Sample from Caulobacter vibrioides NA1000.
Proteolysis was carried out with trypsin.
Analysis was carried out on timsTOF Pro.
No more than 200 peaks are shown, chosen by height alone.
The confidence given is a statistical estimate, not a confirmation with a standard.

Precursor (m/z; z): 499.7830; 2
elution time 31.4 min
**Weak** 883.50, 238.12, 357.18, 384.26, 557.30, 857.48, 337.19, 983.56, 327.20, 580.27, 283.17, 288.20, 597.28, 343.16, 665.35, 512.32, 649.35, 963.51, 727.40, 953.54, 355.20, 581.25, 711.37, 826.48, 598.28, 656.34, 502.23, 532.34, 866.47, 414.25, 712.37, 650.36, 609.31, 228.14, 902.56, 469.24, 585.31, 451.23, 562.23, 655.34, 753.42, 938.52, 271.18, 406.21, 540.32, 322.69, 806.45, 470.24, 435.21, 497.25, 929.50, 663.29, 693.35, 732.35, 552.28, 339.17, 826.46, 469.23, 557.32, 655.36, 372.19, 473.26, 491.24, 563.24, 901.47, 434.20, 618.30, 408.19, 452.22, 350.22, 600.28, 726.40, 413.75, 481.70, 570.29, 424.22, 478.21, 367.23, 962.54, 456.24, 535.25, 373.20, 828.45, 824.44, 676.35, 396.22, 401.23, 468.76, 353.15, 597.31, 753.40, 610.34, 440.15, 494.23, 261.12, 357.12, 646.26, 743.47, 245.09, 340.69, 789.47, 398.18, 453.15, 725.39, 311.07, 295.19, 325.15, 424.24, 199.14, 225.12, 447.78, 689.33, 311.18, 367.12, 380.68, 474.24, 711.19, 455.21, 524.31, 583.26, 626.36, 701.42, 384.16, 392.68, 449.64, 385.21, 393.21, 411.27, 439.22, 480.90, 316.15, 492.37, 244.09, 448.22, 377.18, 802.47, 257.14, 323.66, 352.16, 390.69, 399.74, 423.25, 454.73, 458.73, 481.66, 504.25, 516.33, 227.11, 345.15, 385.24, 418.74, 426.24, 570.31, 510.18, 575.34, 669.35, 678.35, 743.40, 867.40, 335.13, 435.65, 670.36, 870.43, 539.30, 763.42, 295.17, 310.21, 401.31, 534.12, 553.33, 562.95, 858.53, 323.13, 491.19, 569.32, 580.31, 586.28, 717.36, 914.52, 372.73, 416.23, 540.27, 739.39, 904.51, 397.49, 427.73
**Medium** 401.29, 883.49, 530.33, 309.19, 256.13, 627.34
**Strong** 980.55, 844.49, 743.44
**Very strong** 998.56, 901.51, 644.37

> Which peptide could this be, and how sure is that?
1. PGTVNELLR	confident, 99%

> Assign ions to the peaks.
998.56 is prec, 901.51 is y8, 644.37 is y5, 844.49 is y7, 743.44 is y6, 401.29 is y3, 530.33 is y4, 256.13 is b3, 627.34 is y5-NH3, 883.50 is y8-H2O, 238.12 is b3-H2O, 357.18 is internal NEL, 384.26 is y3-NH3, 337.19 is b4-H2O, 327.20 is a4, 580.27 is b6-H2O, 288.20 is y2, 343.16 is internal VNE, 512.32 is y4-H2O, 355.20 is b4, 581.25 is b6-NH3, 711.37 is b7, 826.48 is y7-H2O, 712.37 is b7 iso1, 228.14 is a3, 469.24 is b5, 451.23 is b5-H2O, 271.18 is y2-NH3, 322.69 is y5²⁺, 806.45 is b8-H2O, 693.35 is b7-H2O, 339.17 is internal NEL-H2O, 452.22 is b5-NH3, 413.75 is y7-H2O²⁺, 626.36 is y5-H2O, 244.09 is internal NE

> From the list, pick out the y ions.
y2, y3, y4, y5, y6, y7 and y8.

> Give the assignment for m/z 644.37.
That's y5 at m/z 644.37, in other words the last 5 residues (NELLR), charge 1+.